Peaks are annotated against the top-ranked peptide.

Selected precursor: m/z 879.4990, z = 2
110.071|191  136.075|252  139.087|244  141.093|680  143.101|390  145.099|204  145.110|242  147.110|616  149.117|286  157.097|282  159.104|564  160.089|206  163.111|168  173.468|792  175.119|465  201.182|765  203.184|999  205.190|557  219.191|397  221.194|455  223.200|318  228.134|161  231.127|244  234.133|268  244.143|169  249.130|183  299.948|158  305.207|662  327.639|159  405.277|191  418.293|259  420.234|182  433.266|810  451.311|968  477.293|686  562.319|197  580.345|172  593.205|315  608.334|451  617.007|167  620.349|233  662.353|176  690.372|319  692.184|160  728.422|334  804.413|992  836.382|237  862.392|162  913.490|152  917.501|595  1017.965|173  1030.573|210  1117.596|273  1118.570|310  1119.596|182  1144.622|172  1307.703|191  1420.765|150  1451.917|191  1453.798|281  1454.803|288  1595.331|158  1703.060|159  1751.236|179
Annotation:
| m/z | ion |
|---|---|
| 451.311 | y(1) |
| 728.422 | y(3) |
| 433.266 | b(1) |
| 562.319 | b(2) |
| 690.372 | b(3) |
| 804.413 | b(4) |
| 917.501 | b(5) |
| 1030.573 | b(6) |
| 1144.622 | b(7) |
| 1307.703 | b(8) |
| 405.277 | a(1) |
| 136.075 | immonium Y |
Possible sequences:
1. (+304.21)-QEQNIINYK(+304.21) (99%)
Monoisotopic mass: 1756.9933 Da
Share of listed intensity explained: 24%
Bond coverage: 8 of 8
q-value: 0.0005
Observed mass: 1756.983 Da
Order taken from the database: none

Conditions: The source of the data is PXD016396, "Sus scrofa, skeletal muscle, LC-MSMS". Sample organism: Sus scrofa domesticus. Sample details: run type: fraction series; strain: Duroc x Landrace x Large White crossbred; material: longissimus dorsi skeletal muscle; multiplexed diets: control (1.31% lysine), lysine deficiency (0.83% lysine), lysine rescue, pooled reference; fraction: 12. enzyme=trypsin. Instrument: Orbitrap Fusion, HCD.